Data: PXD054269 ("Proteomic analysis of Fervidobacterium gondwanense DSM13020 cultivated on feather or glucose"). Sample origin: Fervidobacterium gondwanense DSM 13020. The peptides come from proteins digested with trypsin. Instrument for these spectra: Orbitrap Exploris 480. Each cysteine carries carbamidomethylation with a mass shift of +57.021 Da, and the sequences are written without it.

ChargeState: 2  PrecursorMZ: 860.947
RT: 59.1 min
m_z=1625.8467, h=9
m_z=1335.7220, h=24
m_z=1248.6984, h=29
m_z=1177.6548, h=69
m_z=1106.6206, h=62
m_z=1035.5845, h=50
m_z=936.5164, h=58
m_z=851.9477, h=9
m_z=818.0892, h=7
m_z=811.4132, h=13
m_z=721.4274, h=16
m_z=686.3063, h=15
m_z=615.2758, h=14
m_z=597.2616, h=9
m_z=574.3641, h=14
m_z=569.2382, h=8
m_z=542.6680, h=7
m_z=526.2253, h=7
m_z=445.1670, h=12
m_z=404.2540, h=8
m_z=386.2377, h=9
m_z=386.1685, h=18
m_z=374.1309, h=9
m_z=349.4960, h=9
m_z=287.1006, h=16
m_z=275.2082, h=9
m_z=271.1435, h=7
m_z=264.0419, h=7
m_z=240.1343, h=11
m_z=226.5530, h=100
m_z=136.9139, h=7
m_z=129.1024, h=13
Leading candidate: VGGGDSAAAVSQFGLEKK
Reliability: high
Modifications: none; Molecular formula: C74H121N21O26; Matched intensity: 72%; Organism: Fervidobacterium gondwanense; Neutral mass: 1719.879 Da
Matched peaks: {"1177.6548": "y11", "1106.6206": "y10", "936.5164": "y8", "1035.5845": "y9", "1248.6984": "y12", "1335.7220": "y13", "386.1685": "b5", "287.1006": "int GGGD", "721.4274": "y6", "686.3063": "b9", "615.2758": "b8", "574.3641": "y5", "811.4132": "y17^2", "129.1024": "a2", "597.2616": "b8-H2O", "275.2082": "y2", "386.2377": "y3-H2O", "851.9477": "precursor-H2O^2", "404.2540": "y3", "526.2253": "b7-H2O", "271.1435": "b4"}